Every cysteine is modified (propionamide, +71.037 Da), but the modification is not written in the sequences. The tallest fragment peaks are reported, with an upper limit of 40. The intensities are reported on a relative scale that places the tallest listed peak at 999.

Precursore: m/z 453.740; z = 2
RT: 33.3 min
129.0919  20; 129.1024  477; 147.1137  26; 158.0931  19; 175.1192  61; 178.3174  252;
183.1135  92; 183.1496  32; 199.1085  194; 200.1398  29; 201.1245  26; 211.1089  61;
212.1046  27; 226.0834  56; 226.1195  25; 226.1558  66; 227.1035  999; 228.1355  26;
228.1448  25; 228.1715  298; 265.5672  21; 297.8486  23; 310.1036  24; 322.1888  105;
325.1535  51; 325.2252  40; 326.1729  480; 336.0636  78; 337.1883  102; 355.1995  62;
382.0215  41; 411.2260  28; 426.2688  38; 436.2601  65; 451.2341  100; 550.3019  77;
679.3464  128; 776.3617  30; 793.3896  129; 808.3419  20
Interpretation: LNEVEFR
Assignment confidence: 0.99
Elemental formula: C40H63N11O13
Calculated monoisotopic mass: 905.4607 Da
Intensity explained: 17%
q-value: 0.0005
Observed mass: 905.465 Da
Stretches of unproven order: none
Fragment assignments:
* 158.0931 = y1-NH3
* 175.1192 = y1
* 200.1398 = a2
* 211.1089 = b2-NH3
* 228.1355 = b2
* 322.1888 = y2
* 451.2341 = y3
* 550.3019 = y4
* 679.3464 = y5
* 776.3617 = y6-NH3
* 793.3896 = y6

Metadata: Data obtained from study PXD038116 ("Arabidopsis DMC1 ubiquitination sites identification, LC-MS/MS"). Protease used: trypsin. What were the spectra measured on? Orbitrap Fusion Lumos.